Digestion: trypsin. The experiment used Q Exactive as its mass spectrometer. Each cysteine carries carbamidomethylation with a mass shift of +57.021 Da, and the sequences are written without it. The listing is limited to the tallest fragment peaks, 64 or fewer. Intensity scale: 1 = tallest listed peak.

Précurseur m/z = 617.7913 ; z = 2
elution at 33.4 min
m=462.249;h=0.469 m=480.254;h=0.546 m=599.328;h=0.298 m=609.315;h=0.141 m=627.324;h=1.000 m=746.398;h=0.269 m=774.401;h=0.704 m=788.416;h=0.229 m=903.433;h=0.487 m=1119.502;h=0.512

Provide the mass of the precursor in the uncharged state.
1233.568 Da [(m/z − 1.00728) × 2].

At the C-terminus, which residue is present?
P, proline.

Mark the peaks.
ion	m/z
b5	480.254
b6 +F	627.324
b7 +F	774.401
b8 +E	903.433
b10 +TD	1119.502
b5-18	462.249
b6-18	609.315
a6	599.328
a7	746.398

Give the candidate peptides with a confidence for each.
ALHSAFFETDP (prob. 99%)

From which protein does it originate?
Aspartokinase 2, chloroplastic (AK2, O23653), residues 534 to 544.

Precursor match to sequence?
+1.2 ppm, based on a calculated m/z of 617.7906.

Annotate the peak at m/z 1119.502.
The peak at m/z 1119.502 is assigned to b10, which represents the first 10 residues (ALHSAFFETD), charge 1+.